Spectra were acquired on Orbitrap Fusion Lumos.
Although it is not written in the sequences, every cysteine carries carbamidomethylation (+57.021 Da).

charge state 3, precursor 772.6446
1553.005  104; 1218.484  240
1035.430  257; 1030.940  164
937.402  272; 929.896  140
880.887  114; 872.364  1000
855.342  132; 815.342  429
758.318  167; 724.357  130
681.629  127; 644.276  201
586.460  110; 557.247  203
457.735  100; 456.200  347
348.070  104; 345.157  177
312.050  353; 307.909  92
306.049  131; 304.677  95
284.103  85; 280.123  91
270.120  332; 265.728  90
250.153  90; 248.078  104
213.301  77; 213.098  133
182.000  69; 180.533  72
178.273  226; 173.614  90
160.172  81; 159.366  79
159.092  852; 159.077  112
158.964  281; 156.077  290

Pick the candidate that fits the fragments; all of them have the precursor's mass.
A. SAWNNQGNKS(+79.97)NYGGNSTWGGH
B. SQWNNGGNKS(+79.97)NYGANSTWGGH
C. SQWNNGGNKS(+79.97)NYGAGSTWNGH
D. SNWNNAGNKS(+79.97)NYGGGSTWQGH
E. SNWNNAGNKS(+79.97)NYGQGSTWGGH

A, that is, SAWNNQGNKS(+79.97)NYGGNSTWGGH. The counts of b and y ions that match are 12 for A, 8 for B, 4 for C, 3 for D and 7 for E.

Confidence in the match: high
Assignments:
872.364	b8
159.092	imm. W
815.342	y8
456.200	y4
270.120	y3
156.077	y1
937.402	y18-H3PO4(2+)
1035.430	y10
1218.484	y12-H3PO4
557.247	y5
644.276	y6
345.157	b3
758.318	b7
213.098	y2
855.342	b8-NH3
159.077	b2